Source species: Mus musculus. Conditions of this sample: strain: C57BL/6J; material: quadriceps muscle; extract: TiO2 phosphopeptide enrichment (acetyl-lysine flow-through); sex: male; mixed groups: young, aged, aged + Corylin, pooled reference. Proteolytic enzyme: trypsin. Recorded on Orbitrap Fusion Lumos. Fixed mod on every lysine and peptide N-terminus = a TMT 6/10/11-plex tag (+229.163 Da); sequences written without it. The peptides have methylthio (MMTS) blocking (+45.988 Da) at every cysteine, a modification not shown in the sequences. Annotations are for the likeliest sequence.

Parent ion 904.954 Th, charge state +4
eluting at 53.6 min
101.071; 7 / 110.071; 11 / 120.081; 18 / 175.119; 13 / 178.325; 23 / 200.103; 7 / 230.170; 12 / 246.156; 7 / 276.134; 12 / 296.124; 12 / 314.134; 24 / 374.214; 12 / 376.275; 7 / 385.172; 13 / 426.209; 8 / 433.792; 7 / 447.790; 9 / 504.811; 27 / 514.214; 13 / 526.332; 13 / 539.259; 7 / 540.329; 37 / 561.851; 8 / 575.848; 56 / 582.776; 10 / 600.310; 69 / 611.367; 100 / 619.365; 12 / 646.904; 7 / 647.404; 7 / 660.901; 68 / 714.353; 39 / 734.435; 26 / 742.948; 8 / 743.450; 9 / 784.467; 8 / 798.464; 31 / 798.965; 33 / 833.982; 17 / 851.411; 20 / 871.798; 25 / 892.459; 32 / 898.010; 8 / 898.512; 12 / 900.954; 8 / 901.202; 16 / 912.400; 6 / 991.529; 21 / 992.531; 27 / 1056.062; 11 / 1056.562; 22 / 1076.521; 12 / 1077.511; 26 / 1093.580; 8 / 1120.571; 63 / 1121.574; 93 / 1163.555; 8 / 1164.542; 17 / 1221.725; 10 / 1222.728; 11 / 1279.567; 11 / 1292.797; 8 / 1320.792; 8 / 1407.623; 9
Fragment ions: [(611.37, "b10(2+)"), (600.31, "y5"), (660.90, "b11(2+)"), (575.85, "b9(2+)"), (714.35, "y6"), (540.33, "b8(2+)"), (798.97, "b13(2+)+i"), (798.46, "b13(2+)"), (504.81, "b7(2+)"), (734.44, "b12(2+)"), (1077.51, "y9"), (314.13, "int SPQ[+0.9840]"), (1056.56, "b18(2+)+i"), (851.41, "y7"), (120.08, "immonium F"), (1164.54, "y10"), (833.98, "b14(2+)"), (175.12, "y1"), (374.21, "y3"), (898.51, "b15(2+)+i"), (276.13, "int FQ"), (230.17, "tag ion"), (296.12, "int SPQ[+0.9840]-H2O"), (1222.73, "b10+i"), (1056.06, "b18(2+)"), (110.07, "immonium H"), (1279.57, "y11"), (582.78, "y10(2+)"), (1221.73, "b10"), (1407.62, "y12"), (447.79, "b6(2+)"), (1320.79, "b11"), (898.01, "b15(2+)"), (426.21, "y7(2+)"), (1292.80, "a11"), (539.26, "y9(2+)"), (101.07, "immonium Q"), (246.16, "y2"), (200.10, "int QA")]
Ranked matches:
1) RLLGPQNAAAVFQAQNSDVQDSPQ[+0.9840]HNPEQAR (fairly confident, 95%)
Molecular formula: C150[13C]4H243N48[15N]O52 | Calculated monoisotopic mass: 3615.7981 Da | Bond coverage: 21 of 30 | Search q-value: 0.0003 | From protein: Myotilin (Myot, Q9JIF9) | Precursor neutral mass: 3615.787 Da